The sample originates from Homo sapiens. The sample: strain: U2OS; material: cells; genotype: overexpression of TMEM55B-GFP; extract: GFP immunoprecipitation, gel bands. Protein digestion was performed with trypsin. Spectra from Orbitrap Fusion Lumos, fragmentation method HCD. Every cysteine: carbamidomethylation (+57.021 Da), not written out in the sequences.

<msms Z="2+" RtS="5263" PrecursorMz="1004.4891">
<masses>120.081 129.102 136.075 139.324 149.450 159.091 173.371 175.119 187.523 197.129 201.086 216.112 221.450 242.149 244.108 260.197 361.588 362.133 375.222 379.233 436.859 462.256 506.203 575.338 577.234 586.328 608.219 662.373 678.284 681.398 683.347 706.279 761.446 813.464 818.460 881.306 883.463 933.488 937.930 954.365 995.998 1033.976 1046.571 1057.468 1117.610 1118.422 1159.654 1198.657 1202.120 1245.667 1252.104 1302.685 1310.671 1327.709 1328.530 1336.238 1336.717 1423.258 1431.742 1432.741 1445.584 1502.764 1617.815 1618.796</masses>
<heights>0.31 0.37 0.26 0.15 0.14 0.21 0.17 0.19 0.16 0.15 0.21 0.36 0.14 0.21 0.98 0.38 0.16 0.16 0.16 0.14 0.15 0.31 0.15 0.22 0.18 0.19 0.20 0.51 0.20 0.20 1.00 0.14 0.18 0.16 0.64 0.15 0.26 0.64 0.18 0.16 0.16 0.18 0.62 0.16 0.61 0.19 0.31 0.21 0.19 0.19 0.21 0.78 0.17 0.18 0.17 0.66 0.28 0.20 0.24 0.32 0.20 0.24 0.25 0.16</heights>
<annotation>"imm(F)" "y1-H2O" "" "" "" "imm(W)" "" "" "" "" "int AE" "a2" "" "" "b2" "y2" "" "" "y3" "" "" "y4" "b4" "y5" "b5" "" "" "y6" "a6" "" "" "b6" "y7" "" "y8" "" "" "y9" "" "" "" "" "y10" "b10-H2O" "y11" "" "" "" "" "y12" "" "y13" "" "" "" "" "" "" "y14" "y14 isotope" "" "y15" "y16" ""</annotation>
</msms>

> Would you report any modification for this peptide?
No.

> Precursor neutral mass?
Result 2006.964 Da; calc: (m/z − 1.00728) × 2.

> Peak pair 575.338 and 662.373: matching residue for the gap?
Observed difference: 87.035. Matching residue: serine (S). Residue mass: 87.032.

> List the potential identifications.
GWFDAEGQALDGVSISDLK
Match confidence: near certain
Other possibilities: n/a

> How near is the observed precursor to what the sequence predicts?
Theory gives m/z 1004.4865; the error is then +2.5 ppm.